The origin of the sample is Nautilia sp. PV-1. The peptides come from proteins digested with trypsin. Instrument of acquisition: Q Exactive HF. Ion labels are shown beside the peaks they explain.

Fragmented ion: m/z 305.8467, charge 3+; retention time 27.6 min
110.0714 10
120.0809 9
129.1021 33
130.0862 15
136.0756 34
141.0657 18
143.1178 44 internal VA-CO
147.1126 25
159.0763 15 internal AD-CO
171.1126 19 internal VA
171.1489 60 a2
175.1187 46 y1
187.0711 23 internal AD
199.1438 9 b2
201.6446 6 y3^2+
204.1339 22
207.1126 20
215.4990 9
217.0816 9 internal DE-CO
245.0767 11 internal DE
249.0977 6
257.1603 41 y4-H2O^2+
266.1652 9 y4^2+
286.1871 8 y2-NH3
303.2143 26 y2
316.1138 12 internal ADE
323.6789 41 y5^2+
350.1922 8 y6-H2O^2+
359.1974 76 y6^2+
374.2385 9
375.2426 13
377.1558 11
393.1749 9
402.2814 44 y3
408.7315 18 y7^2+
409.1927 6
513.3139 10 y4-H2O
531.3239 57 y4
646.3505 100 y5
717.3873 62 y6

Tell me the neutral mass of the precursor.
(m/z − 1.00728) × 3 = 914.518 Da.

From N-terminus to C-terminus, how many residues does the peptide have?
The peptide is 8 residues long.

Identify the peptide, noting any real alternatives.
VVADEVKR [almost certain, 99%]

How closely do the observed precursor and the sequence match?
Calculated m/z 305.8468 implies an error of -0.3 ppm.

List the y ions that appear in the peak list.
y1, y2, y3, y4, y5, y6 and y7.

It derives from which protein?
Carbon monoxide-induced hydrogenase, large subunit (NAMH_1057, B9L9Z8, Nautilia profundicola), residues 95 to 102.

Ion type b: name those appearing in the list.
b2.